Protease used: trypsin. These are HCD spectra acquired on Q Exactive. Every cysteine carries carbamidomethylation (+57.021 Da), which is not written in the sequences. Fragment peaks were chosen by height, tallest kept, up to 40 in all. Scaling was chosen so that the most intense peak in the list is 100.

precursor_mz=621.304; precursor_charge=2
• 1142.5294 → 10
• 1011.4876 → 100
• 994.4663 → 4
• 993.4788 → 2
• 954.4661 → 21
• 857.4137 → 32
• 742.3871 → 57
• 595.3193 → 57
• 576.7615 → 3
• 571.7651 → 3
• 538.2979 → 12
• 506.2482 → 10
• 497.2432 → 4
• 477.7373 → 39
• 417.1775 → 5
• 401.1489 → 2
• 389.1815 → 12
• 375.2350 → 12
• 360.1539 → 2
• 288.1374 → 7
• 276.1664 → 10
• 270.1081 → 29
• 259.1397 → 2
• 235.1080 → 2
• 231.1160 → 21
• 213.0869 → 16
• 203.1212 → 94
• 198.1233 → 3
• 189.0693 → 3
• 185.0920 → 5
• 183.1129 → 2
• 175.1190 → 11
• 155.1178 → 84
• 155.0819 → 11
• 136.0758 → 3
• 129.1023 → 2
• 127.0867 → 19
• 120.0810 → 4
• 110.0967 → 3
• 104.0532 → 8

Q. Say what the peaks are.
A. 175.1190 y1 +R, 276.1664 y2 +T, 375.2350 y3 +V, 538.2979 y4 +Y, 595.3193 y5 +G, 742.3871 y6 +F, 857.4137 y7 +N(+0.98), 954.4661 y8 +P, 477.7373 y8^2+, 1011.4876 y9 +G, 506.2482 y9^2+, 1142.5294 y10 +M, 571.7651 y10^2+, 231.1160 b2 +VM, 288.1374 b3 +G, 259.1397 y2-17, 993.4788 y9-18, 994.4663 y9-17, 497.2432 y9-18^2+, 203.1212 a2, 127.0867 internal GP-28, 155.0819 internal GP, 185.0920 internal PN(+0.98)-28, 189.0693 internal MG, 213.0869 internal PN(+0.98), 270.1081 internal GPN(+0.98), 360.1539 internal PN(+0.98)F, 401.1489 internal MGPN(+0.98), 417.1775 internal GPN(+0.98)F, 104.0532 imm. M, 120.0810 imm. F, 136.0758 imm. Y

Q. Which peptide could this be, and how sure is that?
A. VMGPN(+0.98)FGYVTR (very high, 99%)

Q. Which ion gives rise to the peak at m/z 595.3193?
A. The annotation at m/z 595.3193 is y5, which stands for the last 5 residues (GYVTR), charge 1+.